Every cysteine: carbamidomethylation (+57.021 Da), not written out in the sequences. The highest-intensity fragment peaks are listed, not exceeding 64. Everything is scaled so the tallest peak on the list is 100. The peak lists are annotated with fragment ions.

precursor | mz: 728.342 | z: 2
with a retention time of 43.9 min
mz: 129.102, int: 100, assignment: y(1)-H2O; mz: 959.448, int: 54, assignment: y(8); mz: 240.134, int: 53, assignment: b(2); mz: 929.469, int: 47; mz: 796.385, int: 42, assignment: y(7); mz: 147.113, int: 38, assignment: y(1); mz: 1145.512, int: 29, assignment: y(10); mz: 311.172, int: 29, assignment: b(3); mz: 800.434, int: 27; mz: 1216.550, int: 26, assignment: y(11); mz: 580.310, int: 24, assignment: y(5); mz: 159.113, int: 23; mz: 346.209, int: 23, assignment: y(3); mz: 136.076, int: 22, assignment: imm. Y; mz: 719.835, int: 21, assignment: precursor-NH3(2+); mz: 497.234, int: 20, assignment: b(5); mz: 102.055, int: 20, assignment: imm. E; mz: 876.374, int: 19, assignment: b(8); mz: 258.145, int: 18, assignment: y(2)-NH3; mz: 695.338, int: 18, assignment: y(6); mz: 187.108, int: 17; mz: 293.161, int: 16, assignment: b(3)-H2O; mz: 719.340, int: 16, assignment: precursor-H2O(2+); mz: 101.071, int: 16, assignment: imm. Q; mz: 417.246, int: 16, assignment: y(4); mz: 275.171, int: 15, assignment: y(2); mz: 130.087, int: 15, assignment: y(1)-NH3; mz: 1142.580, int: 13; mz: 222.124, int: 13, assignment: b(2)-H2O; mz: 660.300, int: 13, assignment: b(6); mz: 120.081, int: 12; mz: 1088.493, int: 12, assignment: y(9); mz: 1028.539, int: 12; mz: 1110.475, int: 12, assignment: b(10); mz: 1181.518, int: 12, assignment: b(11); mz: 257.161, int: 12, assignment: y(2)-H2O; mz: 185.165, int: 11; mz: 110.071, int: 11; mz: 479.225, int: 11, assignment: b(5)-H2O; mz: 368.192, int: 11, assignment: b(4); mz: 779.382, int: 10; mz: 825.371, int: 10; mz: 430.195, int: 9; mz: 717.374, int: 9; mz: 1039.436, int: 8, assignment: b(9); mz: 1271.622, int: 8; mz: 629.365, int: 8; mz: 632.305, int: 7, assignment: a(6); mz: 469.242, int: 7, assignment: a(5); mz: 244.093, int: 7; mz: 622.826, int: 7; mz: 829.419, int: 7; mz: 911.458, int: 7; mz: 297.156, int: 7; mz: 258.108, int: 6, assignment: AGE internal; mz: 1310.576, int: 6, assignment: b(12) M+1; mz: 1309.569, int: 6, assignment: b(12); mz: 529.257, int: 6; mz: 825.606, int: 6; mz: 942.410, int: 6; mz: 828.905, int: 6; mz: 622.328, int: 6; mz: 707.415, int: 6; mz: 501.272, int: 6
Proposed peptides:
- [-17.0265]-QKAGEYTDYAAQK, 99%
Mods: cyclisation to pyroglutamate on the N-terminus | Cleavages seen: 11 of 12 | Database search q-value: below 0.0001 | Measured neutral mass: 1454.669 Da | Residues whose order the peaks leave open: Q1-K2

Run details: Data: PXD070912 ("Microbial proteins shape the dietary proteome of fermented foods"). Metaproteomic survey of 17 fermented foods, each analysed in triplicate, to measure how much microbial protein contributes to the food proteome. This subset holds three tempeh runs. Sample conditions: material: tempeh; extract: SDS lysate, S-Trap tryptic peptides. Digestion protease: trypsin. The measurements used Orbitrap Exploris 480 as the mass spectrometer and HCD for fragmentation.